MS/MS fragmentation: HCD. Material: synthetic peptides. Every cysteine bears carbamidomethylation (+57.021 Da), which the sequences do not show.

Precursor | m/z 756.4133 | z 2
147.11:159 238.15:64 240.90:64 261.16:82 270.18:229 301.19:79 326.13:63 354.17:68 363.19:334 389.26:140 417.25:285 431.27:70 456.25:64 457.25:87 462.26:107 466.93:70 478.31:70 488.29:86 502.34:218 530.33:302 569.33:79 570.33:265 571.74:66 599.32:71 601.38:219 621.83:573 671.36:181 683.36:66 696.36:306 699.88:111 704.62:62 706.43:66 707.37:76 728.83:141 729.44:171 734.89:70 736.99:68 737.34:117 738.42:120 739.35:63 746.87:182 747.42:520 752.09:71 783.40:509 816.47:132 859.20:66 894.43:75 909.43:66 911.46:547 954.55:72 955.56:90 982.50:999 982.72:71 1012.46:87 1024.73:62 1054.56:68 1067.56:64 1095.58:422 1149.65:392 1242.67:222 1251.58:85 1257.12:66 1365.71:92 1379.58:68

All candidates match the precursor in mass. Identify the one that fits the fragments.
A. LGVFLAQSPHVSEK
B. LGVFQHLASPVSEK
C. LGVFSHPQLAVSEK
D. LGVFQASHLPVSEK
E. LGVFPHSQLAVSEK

Answer A: LGVFLAQSPHVSEK.

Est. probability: 0.99
Peak annotations: 147.11 = y_1 +K; 363.19 = y_3 +SE; 462.26 = y_4 +V; 599.32 = y_5 +H; 696.36 = y_6 +P; 783.40 = y_7 +S; 911.46 = y_8 +Q; 982.50 = y_9 +A; 1095.58 = y_10 +L; 1242.67 = y_11 +F; 621.83 = y_11++; 671.36 = y_12++ +V; 699.88 = y_13++ +G; 270.18 = b_3 +LGV; 417.25 = b_4 +F; 530.33 = b_5 +L; 601.38 = b_6 +A; 729.44 = b_7 +Q; 816.47 = b_8 +S; 1149.65 = b_11 +PHV; 1365.71 = b_13 +SE; 683.36 = b_13++; 894.43 = y_8-NH3; 389.26 = a_4; 502.34 = a_5; 747.42 = p-H2O++; 261.16 = internal FL; 431.27 = internal VFLA